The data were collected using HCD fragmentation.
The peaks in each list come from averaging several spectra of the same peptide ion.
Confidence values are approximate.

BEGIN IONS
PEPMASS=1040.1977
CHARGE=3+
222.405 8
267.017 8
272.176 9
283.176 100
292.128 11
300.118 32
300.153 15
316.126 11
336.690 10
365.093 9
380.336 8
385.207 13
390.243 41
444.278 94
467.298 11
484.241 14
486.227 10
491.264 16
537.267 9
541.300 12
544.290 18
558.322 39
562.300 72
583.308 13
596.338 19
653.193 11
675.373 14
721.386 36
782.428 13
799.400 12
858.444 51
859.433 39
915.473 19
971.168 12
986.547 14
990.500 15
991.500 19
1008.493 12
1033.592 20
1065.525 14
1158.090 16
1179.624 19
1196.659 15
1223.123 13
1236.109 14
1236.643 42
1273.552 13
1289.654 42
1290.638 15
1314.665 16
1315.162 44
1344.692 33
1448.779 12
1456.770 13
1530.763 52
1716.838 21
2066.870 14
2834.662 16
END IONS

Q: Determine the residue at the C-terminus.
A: Lysine, written K.

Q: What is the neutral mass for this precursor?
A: 3117.571 Da, obtained as 3 × (m/z − 1.00728).

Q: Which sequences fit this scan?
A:
#1 Q[Gln->pyro-Glu]PPGKALEWLADIWWDDKKHYNPSLK 99%

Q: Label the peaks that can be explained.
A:
444.278	y4
558.322	y5
721.386	y6
858.444	y7
986.547	y8
1344.692	y11
1530.763	y12
1716.838	y13
915.473	y14++
1008.493	y16++
1158.090	y18++
1314.665	y21++
491.264	b5
562.300	b6
675.373	b7
990.500	b9
1289.654	b12
541.300	y5-NH3
544.290	b6-H2O
283.176	internal PGK
300.153	internal LAD
316.126	internal EW
467.298	internal PGKAL
486.227	internal WLAD
596.338	internal PGKALE
859.433	y7 isotope
991.500	b9 isotope
1290.638	b12 isotope
1315.162	y21++ isotope

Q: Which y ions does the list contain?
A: y4, y5, y6, y7, y8, y11, y12, y13, y14, y16, y18 and y21.

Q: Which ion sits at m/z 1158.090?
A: m/z 1158.090 is labelled y18++, which refers to the last 18 residues (WLADIWWDDKKHYNPSLK), charge 2+.

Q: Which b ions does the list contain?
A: b5, b6, b7, b9 and b12.